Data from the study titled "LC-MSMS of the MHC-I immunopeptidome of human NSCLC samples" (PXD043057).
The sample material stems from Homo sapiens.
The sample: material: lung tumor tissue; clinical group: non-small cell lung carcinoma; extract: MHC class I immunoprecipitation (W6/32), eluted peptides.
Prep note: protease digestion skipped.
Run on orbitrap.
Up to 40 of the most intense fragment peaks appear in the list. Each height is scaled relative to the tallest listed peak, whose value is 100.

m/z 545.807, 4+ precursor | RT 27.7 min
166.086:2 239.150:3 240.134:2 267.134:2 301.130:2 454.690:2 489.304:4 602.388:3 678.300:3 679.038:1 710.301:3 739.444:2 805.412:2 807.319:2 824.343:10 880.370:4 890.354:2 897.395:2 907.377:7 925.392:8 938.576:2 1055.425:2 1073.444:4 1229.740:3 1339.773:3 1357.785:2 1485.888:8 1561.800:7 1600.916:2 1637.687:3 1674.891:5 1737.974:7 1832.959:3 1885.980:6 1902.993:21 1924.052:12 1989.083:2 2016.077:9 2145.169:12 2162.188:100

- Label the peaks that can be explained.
  489.304 [y5]; 602.388 [y6 +L]; 739.444 [y7 +H]; 938.576 [y9 +KA]; 1229.740 [y11 +YK]; 1357.785 [y12 +Q]; 1485.888 [y13 +K]; 1600.916 [y14 +D]; 1737.974 [y15 +H]; 1924.052 [y16 +W]; 1339.773 [y12-18]; 239.150 [b2-18]; 240.134 [b2-17]; 678.300 [b5-17]; 805.412 [b6-18]; 1561.800 [b12-17]; 1674.891 [b13-17]; 1832.959 [b15-17]; 1902.993 [b16-18]; 2016.077 [b17-18]

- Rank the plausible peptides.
  QKWHDKQYKKAHLGTALK
Conf.: confident, 99%